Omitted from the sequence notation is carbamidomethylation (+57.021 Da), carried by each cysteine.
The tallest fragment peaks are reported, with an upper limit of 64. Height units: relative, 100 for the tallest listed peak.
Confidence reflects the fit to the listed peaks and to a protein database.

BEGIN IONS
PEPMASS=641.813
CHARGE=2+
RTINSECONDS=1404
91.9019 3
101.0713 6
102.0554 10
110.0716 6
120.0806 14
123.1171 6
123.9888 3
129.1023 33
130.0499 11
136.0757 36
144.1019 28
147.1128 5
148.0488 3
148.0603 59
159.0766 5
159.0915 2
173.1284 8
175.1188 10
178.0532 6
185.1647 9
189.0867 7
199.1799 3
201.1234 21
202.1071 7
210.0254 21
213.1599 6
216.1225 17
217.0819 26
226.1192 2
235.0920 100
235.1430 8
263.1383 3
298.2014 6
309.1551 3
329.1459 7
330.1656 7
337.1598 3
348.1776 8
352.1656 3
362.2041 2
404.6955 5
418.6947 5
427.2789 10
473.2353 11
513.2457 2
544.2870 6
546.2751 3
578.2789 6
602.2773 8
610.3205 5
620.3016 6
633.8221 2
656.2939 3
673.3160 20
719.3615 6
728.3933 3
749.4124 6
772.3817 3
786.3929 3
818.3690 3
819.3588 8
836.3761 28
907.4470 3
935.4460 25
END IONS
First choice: TDKQEAYVLSE (prob. 99%)
Modified residues: none; Chemical formula: C55H87N13O22; Monoisotopic mass: 1281.6089 Da; Matched intensity: 64%; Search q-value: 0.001; Protein's organism: Homo sapiens; Neutral mass: 1281.611 Da; Peptide ends: one end was not made by the enzyme; Order not fixed by the main ion series: T1-D2, K3-Q4
Assigned peaks:
101.0713	immonium Q
102.0554	immonium E
130.0499	y1-H2O+
136.0757	immonium Y
148.0603	y1+
173.1284	int(LS-CO)
185.1647	int(VL-CO)
189.0867	a2+
201.1234	int(LS)
213.1599	int(VL)
217.0819	b2+
235.0920	y2+
235.1430	int(YV-CO)
263.1383	int(YV)
329.1459	int(QEA)
330.1656	y3-H2O+
337.1598	b6++
348.1776	y3+
418.6947	b7++
473.2353	b4+
602.2773	b5+
656.2939	b6-NH3+
673.3160	b6+
818.3690	b7-H2O+
819.3588	b7-NH3+
836.3761	b7+
907.4470	a8+
935.4460	b8+

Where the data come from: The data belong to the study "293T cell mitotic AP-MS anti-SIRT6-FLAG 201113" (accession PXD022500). The sample derives from Homo sapiens. Sample conditions: strain: HEK293T; material: cells; treatment: paclitaxel (mitotic arrest); time: mitosis; medium: DMEM with 10% fetal bovine serum; extract: anti-FLAG immunoprecipitation, in-gel digest. enzyme=trypsin. The instrument was Q Exactive HF, and the fragmentation method was HCD.